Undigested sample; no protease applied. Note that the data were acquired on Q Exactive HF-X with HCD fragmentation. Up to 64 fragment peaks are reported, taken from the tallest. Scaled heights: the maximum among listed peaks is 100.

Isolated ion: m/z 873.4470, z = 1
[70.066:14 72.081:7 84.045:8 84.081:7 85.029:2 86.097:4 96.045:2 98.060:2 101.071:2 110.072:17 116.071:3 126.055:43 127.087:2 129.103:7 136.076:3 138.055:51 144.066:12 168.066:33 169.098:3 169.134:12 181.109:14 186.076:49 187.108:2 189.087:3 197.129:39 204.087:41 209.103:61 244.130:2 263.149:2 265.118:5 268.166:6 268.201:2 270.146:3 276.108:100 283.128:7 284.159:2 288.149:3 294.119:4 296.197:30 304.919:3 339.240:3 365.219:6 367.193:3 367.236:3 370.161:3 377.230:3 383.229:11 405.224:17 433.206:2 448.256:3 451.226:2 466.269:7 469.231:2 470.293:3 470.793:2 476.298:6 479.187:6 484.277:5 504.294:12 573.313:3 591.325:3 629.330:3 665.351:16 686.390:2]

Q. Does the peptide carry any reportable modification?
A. No modification to report.

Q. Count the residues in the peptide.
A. It contains 8 residues.

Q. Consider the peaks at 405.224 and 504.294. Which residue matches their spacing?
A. The spacing of 99.070 matches valine (V), whose residue mass is 99.068.

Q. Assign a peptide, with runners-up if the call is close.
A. HAPVVSTY (confidence 98%)

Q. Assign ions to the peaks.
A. 283.13: y2, 370.16: y3, 469.23: y4, 665.35: y6, 209.10: b2, 405.22: b4, 504.29: b5, 591.33: b6, 265.12: y2-H2O, 573.31: b6-H2O, 181.11: a2, 377.23: a4, 476.30: a5, 268.17: APV internal, 296.20: PVV internal, 367.24: APVV internal, 383.23: PVVS internal, 484.28: PVVST internal, 70.07: imm(P), 72.08: imm(V), 110.07: imm(H), 136.08: imm(Y)

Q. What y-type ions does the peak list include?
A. y2, y3, y4 and y6.

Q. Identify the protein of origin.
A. Uncharacterized protein (HERILL_LOCUS4020, A0A7R8UHT4), residues 89 to 96.

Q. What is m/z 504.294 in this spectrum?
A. m/z 504.294 = b5; the first 5 residues (HAPVV), charge 1+.

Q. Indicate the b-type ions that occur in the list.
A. b2, b4, b5 and b6.